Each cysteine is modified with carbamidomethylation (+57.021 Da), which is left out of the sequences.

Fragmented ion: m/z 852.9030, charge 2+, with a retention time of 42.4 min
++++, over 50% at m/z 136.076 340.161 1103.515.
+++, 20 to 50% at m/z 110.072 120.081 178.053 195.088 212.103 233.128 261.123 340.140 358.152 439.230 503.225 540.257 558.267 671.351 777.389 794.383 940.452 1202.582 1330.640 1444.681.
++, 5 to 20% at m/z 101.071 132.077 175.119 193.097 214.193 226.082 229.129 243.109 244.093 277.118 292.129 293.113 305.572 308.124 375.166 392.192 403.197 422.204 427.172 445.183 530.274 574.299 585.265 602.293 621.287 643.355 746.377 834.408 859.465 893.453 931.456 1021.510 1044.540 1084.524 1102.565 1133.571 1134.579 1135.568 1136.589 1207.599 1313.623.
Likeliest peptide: YPNQVYYRPVDQY
Chance of being right: 0.99
Modified residues: none | Chemical formula: C80H109N19O23 | Monoisotopic mass: 1703.7944 Da | Matched intensity: 54% | Bond coverage: 7 of 12 | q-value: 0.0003 | Residues the ladder does not order: Y1-P2, P9-Y13
Annotated peaks:
101.071  imm. Q
136.076  imm. Y
212.103  int. PN
233.128  a2
243.109  int. NQ
244.093  int. DQ
261.123  b2
292.129  y2-H2O
293.113  y2-NH3
340.161  int. PNQ
375.166  b3
439.230  int. PNQV
503.225  b4
574.299  a5
585.265  b5-NH3
602.293  b5
621.287  y5
777.389  y6
940.452  y7
1084.524  b8
1103.515  y8
1202.582  y9
1313.623  y10-NH3
1330.640  y10
1444.681  y11

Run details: Source species: Mus musculus. The sample: treatment: pulsed SILAC heavy lysine diet. Protease: trypsin. The peptide ions were fragmented by HCD.